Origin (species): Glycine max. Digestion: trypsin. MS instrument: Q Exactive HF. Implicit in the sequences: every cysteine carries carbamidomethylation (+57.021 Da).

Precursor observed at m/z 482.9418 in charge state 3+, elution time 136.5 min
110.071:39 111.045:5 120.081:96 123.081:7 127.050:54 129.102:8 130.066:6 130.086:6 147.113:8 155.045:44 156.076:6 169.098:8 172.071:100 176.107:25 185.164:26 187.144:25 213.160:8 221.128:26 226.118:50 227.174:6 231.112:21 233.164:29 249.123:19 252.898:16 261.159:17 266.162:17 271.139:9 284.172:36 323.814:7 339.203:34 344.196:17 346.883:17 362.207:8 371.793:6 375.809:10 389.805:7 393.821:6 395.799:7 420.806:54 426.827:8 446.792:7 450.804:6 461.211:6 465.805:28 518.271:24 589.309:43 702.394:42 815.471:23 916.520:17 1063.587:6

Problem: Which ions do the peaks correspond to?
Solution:
- 147.113: y1 +K
- 284.172: y2 +H
- 518.271: y4 +SF
- 589.309: y5 +A
- 702.394: y6 +L
- 815.471: y7 +L
- 916.520: y8 +T
- 1063.587: y9 +F
- 172.071: b2 +GN
- 271.139: b3 +V
- 129.102: y1-H2O
- 130.086: y1-NH3
- 266.162: y2-H2O
- 155.045: b2-NH3
- 185.164: internal-VI-CO
- 213.160: internal-VI
- 221.128: internal-FT-CO
- 227.174: internal-LL
- 231.112: internal-FT-H2O
- 233.164: internal-IF-CO
- 249.123: internal-FT
- 261.159: internal-IF
- 344.196: internal-IFT-H2O
- 362.207: internal-IFT
- 110.071: Imm-H
- 120.081: Imm-F

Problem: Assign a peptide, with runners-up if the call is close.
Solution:
* GNVIFTLLASFHK (prob. 0.99)

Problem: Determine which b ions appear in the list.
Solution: b2 and b3.

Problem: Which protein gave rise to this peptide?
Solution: acyl-CoA hydrolase (LOC100805018, I1N3P6), residues 226 to 238; the same sequence is also encoded elsewhere (other genes: 1).